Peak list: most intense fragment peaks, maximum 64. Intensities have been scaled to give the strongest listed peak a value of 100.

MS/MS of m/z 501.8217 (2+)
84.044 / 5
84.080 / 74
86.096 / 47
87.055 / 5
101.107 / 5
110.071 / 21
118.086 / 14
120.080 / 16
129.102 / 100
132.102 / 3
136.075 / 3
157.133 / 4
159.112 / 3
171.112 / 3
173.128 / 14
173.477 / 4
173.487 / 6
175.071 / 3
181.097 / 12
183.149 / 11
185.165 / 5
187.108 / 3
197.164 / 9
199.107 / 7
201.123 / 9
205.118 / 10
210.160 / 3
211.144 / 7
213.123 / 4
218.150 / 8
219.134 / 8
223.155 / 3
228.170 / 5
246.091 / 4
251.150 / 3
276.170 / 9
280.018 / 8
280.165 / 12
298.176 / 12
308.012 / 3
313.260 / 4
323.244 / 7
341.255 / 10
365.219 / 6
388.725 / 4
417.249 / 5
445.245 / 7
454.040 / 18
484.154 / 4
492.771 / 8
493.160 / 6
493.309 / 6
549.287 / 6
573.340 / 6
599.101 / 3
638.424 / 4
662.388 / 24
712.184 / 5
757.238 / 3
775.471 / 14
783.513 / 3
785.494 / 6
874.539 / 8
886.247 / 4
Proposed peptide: KVIPTVFKA [high, 99%]
Modifications: none; Mass error: +1.5 ppm; Matched intensity: 46%; Backbone bonds with an ion: 5 of 8; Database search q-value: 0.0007; From protein: Indoleamine 2,3-dioxygenase 1 (IDO1, P14902); Position in protein: 179-187; Organism: Homo sapiens; Neutral mass: 1001.629 Da
Peak identities: 84.080 is imm. K-NH3; 86.096 is imm. L/I; 101.107 is a1; 120.080 is imm. F; 201.123 is y2-NH3; 210.160 is b2-H2O; 211.144 is b2-NH3; 218.150 is y2; 228.170 is b2; 280.165 is int PTV-H2O; 298.176 is int PTV; 313.260 is a3; 323.244 is b3-H2O; 341.255 is b3; 365.219 is y3; 445.245 is int PTVF; 493.309 is parent-NH3++; 573.340 is int PTVFK; 638.424 is b6; 662.388 is y6; 775.471 is y7; 785.494 is b7; 874.539 is y8

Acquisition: The biological material was derived from Homo sapiens. Experimental condition: run type: fraction series; strain: SK-N-MC expressing HLA-A*02:01; material: cells; health: Ewing sarcoma; treatment: interferon gamma; dose: 100 IU/mL; time: 24 h; extract: HLA class I peptides (bb7.2 immunoprecipitation); fraction: 9. Digestion enzyme: none used. Instrument: Orbitrap Fusion, HCD.